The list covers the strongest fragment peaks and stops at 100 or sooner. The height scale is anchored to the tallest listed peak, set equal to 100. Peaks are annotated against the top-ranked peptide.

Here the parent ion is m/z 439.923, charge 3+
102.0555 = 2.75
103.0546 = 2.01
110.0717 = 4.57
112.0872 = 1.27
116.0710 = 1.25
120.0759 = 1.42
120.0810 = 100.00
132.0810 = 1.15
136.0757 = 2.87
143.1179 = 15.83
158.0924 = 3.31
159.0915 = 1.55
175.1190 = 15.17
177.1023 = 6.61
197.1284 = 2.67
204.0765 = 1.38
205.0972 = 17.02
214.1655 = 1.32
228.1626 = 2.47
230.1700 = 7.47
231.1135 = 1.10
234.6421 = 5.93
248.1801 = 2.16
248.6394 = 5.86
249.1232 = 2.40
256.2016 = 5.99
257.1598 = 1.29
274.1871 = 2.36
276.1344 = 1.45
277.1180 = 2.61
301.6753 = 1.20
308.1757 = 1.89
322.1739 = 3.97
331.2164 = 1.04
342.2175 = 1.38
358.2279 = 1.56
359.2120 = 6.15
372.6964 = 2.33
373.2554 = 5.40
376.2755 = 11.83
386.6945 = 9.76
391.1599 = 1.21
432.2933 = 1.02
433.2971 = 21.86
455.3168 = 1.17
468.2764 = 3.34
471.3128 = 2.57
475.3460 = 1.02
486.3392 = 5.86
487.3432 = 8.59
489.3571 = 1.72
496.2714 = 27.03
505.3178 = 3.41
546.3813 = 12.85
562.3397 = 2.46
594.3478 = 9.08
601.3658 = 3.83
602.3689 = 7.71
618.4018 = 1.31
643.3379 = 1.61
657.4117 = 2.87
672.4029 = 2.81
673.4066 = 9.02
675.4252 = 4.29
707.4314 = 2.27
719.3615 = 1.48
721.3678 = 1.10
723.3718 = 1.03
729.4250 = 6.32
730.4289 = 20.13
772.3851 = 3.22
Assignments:
| m/z | ion |
|---|---|
| 376.2755 | y1 +K[+229.1629] |
| 433.2971 | y2 +G |
| 546.3813 | y3 +L |
| 675.4252 | y4 +E |
| 359.2120 | b1 +[+229.1629]-E |
| 496.2714 | b2 +H |
| 248.6394 | b2++ |
| 643.3379 | b3 +F |
| 322.1739 | b3++ |
| 772.3851 | b4 +E |
| 386.6945 | b4++ |
| 657.4117 | y4-H2O |
| 331.2164 | a1 |
| 468.2764 | a2 |
| 249.1232 | FE-CO internal |
| 277.1180 | FE internal |
| 102.0555 | imm E |
| 110.0717 | imm H |
| 120.0810 | imm F |
| 230.1700 | whole tag |
Match: [+229.1629]-EHFELGK[+229.1629] (confidence 0.99)
Molecular formula: C55[13C]8H98N12[15N]2O16 | Explained intensity: 53% | Cleavages seen: 6 of 6 | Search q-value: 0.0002 | Observed mass: 1316.747 Da

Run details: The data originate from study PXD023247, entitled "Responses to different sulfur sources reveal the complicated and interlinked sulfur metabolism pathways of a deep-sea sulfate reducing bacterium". The analysed material came from Oceanidesulfovibrio marinus. The sample: run type: fraction series; strain: CS1; material: cells. Peptides were produced with trypsin as the protease. Tandem mass spectra were obtained on Q Exactive Plus by means of HCD fragmentation.